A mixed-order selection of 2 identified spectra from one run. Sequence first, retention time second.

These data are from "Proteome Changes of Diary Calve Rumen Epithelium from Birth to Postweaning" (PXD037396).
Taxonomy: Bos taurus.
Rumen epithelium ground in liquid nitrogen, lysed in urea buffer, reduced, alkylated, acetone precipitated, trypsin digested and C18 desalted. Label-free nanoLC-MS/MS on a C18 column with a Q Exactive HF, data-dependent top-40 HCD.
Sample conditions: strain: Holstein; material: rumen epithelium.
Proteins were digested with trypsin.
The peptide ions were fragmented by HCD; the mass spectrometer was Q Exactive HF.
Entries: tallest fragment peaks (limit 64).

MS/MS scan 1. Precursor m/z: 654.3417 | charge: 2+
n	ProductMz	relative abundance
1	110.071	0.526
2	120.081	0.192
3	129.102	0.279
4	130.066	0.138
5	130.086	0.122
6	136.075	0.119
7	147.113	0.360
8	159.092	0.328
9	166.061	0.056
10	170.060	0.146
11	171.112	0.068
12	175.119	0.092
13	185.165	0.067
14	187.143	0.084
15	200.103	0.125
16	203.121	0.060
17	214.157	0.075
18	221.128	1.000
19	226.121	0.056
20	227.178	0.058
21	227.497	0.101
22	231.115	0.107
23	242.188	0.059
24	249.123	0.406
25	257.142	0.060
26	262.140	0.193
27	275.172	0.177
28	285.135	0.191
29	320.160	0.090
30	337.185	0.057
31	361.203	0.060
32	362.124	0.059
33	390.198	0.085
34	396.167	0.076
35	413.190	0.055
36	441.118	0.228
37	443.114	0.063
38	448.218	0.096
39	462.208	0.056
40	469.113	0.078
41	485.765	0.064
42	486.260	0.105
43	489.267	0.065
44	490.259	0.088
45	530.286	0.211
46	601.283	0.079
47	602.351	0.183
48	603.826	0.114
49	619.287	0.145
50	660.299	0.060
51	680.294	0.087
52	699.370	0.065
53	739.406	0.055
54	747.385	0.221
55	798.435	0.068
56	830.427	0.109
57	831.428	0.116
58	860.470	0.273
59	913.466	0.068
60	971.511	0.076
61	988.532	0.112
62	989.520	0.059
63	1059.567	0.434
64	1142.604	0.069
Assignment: TFAQLKEEVDK (firm, 99%)
Ion assignments: 120.081 = imm. F | 129.102 = y1-H2O+ | 130.086 = y1-NH3+ | 147.113 = y1+ | 200.103 = internal AQ | 221.128 = a2+ | 231.115 = b2-H2O+ | 242.188 = internal LK | 249.123 = b2+ | 262.140 = y2+ | 320.160 = b3+ | 361.203 = y3+ | 448.218 = b4+ | 485.765 = y8-H2O++ | 486.260 = y8-NH3++ | 530.286 = y9++ | 601.283 = y5-H2O+ | 603.826 = y10++ | 619.287 = y5+ | 747.385 = y6+ | 860.470 = y7+ | 971.511 = y8-NH3+ | 988.532 = y8+ | 1059.567 = y9+
tR = 39.4 min

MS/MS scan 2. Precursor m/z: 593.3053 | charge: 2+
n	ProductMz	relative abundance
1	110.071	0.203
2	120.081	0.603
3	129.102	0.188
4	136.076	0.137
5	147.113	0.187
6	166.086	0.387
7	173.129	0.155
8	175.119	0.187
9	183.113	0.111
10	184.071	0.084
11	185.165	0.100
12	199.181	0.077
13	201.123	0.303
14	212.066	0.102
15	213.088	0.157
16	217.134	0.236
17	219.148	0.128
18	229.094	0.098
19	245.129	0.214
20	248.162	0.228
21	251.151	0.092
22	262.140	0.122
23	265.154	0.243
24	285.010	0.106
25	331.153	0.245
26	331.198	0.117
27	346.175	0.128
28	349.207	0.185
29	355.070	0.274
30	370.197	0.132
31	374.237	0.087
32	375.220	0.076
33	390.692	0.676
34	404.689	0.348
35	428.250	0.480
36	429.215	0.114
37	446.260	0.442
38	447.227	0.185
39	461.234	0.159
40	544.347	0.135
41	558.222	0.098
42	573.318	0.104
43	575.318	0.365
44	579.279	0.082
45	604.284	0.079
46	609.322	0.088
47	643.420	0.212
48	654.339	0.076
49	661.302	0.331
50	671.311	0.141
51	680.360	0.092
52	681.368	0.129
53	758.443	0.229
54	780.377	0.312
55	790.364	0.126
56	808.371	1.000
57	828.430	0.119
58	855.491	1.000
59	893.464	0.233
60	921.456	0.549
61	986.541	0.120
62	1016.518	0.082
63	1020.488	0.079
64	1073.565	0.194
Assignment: HLHSEGFLVF (firm, 99%)
Ion assignments: 110.071 = imm. H | 120.081 = imm. F | 166.086 = y1+ | 251.151 = b2+ | 265.154 = y2+ | 331.153 = b6++ | 370.197 = b3-H2O+ | 404.689 = b7++ | 447.227 = internal EGFL | 461.234 = b8++ | 604.284 = b5+ | 661.302 = b6+ | 780.377 = a7+ | 790.364 = b7-H2O+ | 808.371 = b7+ | 893.464 = a8+ | 921.456 = b8+
tR = 46.0 min